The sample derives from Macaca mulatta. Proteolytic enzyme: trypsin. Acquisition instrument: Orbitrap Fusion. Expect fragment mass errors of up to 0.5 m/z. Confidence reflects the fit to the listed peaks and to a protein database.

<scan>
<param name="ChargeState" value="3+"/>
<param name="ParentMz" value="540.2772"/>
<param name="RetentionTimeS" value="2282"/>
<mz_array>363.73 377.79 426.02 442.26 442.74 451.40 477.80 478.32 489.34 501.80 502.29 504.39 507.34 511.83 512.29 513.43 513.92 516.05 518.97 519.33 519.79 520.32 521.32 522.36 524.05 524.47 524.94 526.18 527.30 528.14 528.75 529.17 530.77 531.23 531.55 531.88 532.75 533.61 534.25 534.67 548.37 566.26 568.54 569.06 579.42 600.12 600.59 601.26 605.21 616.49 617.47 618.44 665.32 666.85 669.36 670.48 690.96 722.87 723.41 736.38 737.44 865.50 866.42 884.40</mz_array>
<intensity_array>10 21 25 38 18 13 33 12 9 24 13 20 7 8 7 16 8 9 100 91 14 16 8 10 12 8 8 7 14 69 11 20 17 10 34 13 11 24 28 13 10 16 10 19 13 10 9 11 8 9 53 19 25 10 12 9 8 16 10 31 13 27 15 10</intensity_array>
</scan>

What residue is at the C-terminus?
The residue is arginine (R).

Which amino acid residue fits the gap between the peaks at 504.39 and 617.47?
That is a gap of 113.08, so it matches leucine or isoleucine (L/I) (residue mass 113.08).

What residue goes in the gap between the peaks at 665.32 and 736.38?
The residue matching the gap of 71.06 is alanine (A), residue mass 71.04.

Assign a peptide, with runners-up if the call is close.
[TMTpro]-QALHEAVEM[Oxidation]DR (confidence 99%)

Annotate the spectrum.
y4 at 566.26 | y5 at 665.32 | y6 at 736.38 | y8²⁺ at 501.80 | b2 at 504.39 | b3 at 617.47 | b4²⁺ at 377.79 | b5²⁺ at 442.26 | b6²⁺ at 477.80 | b7²⁺ at 527.30 | b10²⁺ at 722.87 | y7 or b5-H2O at 865.50 | b3 isotope at 618.44